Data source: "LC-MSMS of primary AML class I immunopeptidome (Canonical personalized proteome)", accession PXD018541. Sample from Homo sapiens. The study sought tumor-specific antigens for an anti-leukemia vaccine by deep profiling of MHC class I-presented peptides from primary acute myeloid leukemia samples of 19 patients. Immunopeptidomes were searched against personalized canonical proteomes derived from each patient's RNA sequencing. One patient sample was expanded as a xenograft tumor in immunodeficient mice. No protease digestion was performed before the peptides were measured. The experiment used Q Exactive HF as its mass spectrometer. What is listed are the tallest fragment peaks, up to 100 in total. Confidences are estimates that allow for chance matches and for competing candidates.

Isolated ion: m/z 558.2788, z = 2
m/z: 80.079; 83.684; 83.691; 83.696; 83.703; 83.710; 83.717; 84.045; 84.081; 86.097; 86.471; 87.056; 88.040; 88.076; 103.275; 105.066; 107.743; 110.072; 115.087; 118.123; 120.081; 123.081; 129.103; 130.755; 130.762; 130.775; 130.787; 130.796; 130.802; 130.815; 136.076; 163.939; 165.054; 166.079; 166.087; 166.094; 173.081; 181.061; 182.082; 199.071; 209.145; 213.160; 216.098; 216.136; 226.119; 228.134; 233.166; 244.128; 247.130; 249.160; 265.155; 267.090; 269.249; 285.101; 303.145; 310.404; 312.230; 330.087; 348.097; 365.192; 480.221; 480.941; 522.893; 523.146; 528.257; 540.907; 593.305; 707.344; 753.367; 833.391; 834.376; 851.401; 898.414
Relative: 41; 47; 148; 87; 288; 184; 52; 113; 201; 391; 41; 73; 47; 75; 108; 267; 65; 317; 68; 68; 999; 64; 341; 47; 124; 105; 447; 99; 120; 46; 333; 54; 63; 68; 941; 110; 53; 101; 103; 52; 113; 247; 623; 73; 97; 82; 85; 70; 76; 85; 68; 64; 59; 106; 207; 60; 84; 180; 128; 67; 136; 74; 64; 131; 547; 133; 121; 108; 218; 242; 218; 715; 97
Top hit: VQHDLNSGVF (near certain, 99%)
Mods: none | Formula: C49H74N14O16 | Mass error: +2.1 ppm | Order not shown by the fragments: V1-Q2, S7-G8
Marked peaks: [(84.05, "imm Q-NH3"), (86.10, "imm L/I"), (87.06, "imm N"), (88.04, "imm D"), (110.07, "imm H"), (120.08, "imm F"), (166.09, "y1"), (226.12, "SGV-H2O internal"), (228.13, "b2"), (244.13, "SGV internal"), (265.16, "y2"), (365.19, "b3"), (480.22, "b4"), (593.31, "b5"), (707.34, "b6"), (833.39, "b8-H2O"), (834.38, "b8-NH3"), (851.40, "b8")]